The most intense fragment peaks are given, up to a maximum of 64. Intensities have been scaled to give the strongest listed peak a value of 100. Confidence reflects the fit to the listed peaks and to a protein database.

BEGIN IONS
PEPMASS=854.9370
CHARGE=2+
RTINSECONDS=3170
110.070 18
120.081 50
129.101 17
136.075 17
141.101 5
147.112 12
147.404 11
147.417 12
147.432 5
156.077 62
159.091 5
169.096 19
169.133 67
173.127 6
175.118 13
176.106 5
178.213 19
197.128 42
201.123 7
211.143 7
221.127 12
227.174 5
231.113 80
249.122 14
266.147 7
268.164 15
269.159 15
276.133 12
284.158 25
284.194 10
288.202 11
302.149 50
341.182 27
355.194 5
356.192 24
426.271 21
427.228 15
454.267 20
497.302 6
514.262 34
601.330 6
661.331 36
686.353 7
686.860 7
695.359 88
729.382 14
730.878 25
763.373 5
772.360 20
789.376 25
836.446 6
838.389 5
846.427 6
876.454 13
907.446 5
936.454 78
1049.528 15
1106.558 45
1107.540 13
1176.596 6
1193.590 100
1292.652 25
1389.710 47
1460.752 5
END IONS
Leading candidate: FTAPVSGIFQFSASLH
ID confidence: 99%
Mods: none; Monoisotopic mass: 1707.8621 Da; Precursor error: -1.5 ppm; Explained intensity: 81%; Backbone bonds with an ion: 13 of 15; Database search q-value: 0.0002; Precursor neutral mass: 1707.859 Da
Fragment assignments: imm H = 110.07, imm F = 120.08, AP-CO internal = 141.10, y1 = 156.08, AP internal = 169.10, PV-CO internal = 169.13, SL-CO internal = 173.13, PV internal = 197.13, SL internal = 201.12, a2 = 221.13, b2-H2O = 231.11, b2 = 249.12, PVS-H2O internal = 266.15, APV internal = 268.16, y2 = 269.16, FQ internal = 276.13, PVS internal = 284.16, b3-H2O = 302.15, PVSG internal = 341.18, APVS internal = 355.19, y3 = 356.19, y4 = 427.23, PVSGI internal = 454.27, y5 = 514.26, PVSGIF internal = 601.33, y6 = 661.33, y13-H2O++ = 686.35, y13-H2O++ isotope = 686.86, y13++ = 695.36, y14++ = 730.88, y7-NH3 = 772.36, precursor-NH3++ = 846.43, y8 = 936.45, y9 = 1049.53, y10 = 1106.56, y11 = 1193.59, y12 = 1292.65, y13 = 1389.71, y14 = 1460.75

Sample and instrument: Recorded for this sample: run type: standard; material: synthetic tryptic peptide pool. Note that the data were acquired on Orbitrap Fusion ETD with HCD fragmentation. Source: synthetic peptides.